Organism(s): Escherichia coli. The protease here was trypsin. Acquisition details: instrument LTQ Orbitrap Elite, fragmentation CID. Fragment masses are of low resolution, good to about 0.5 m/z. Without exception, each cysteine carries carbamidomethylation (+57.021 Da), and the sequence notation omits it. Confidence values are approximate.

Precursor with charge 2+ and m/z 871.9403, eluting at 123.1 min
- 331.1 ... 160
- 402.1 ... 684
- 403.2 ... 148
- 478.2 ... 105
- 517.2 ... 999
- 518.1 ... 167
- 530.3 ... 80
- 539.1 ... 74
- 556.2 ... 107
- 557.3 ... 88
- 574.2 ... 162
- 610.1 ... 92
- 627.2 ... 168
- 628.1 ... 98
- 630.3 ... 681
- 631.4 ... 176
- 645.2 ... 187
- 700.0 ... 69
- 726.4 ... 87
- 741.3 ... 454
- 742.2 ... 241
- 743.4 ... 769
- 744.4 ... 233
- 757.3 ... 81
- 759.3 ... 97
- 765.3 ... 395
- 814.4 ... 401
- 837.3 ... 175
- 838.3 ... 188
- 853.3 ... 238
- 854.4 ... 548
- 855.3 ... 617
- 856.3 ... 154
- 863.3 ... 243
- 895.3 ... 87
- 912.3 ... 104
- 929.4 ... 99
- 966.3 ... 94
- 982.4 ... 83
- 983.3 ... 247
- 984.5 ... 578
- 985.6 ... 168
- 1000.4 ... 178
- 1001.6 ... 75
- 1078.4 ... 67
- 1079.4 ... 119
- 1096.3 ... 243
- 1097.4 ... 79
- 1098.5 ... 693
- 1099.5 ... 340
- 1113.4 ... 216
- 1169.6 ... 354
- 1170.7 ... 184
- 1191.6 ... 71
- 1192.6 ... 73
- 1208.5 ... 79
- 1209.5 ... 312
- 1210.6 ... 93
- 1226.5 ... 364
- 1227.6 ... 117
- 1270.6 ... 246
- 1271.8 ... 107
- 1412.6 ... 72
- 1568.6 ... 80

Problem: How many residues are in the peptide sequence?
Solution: Residue count: 17.

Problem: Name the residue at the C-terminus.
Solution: R, arginine.

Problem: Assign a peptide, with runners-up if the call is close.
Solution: DNDQTANLGALIDAGVR
P(correct): 99%

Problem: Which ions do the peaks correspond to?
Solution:
331.1 y3
402.1 y4
517.2 y5
630.3 y6
743.4 y7
814.4 y8
984.5 y10
1098.5 y11
1169.6 y12
1270.6 y13
700.0 y14^2
757.3 y15^2
574.2 b5
645.2 b6
759.3 b7
929.4 b9
1000.4 b10
1113.4 b11
1226.5 b12
1412.6 b14
1568.6 b16
853.3 y9-18
556.2 b5-18
627.2 b6-18
741.3 b7-18
855.3 b8-17
912.3 b9-17
982.4 b10-18
983.3 b10-17
1096.3 b11-17
1208.5 b12-18
1209.5 b12-17
854.4 b8-18 or y9-17
403.2 y4 M+1
518.1 y5 M+1
631.4 y6 M+1
744.4 y7 M+1
856.3 b8-17 M+1
985.6 y10 M+1
1097.4 b11-17 M+1
1099.5 y11 M+1
1170.7 y12 M+1
1210.6 b12-17 M+1
1227.6 b12 M+1
1271.8 y13 M+1

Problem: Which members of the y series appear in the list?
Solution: y3, y4, y5, y6, y7, y8, y10, y11, y12, y13, y14 and y15.

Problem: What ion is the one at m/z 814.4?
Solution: The peak at m/z 814.4 is the ion y8, which here means the last 8 residues (ALIDAGVR), charge 1+.

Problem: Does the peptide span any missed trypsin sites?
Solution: Missed sites: 0.